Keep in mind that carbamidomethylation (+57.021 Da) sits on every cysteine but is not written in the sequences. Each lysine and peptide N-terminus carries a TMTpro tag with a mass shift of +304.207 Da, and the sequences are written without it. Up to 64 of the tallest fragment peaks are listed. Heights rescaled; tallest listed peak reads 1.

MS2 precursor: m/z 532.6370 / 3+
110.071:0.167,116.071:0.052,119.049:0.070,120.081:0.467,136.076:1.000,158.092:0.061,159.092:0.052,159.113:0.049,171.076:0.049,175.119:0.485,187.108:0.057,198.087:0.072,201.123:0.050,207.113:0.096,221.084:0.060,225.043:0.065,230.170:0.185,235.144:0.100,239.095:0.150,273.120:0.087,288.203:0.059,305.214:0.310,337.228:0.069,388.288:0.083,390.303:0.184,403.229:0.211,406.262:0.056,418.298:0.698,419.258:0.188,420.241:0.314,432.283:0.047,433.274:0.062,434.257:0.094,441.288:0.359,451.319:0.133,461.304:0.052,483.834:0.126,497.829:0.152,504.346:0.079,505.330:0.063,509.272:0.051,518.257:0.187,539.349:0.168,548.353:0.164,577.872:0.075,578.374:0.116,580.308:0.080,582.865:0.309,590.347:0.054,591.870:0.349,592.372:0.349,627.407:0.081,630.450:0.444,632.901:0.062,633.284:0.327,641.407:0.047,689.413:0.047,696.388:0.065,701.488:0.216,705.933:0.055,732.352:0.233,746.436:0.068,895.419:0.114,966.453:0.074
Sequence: LIVAYVDDLDR [high, 99%]
Mass error: +0.0 ppm
Explained intensity: 44%
Bond coverage: 8 of 10
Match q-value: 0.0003
Residues whose order the peaks leave open: I2-V3, L9-D10
Ions assigned:
175.119 → y1 +R
403.229 → y3 +LD
518.257 → y4 +D
633.284 → y5 +D
732.352 → y6 +V
895.419 → y7 +Y
966.453 → y8 +A
418.298 → b1 +L
630.450 → b3 +IV
701.488 → b4 +A
158.092 → y1-NH3
273.120 → y2-NH3
390.303 → a1
136.076 → imm(Y)
305.214 → whole tag

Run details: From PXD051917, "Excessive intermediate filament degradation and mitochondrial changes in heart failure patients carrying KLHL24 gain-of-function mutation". Source species: Homo sapiens. The digesting enzyme was trypsin. Spectra were recorded on Orbitrap Exploris 480 using HCD fragmentation.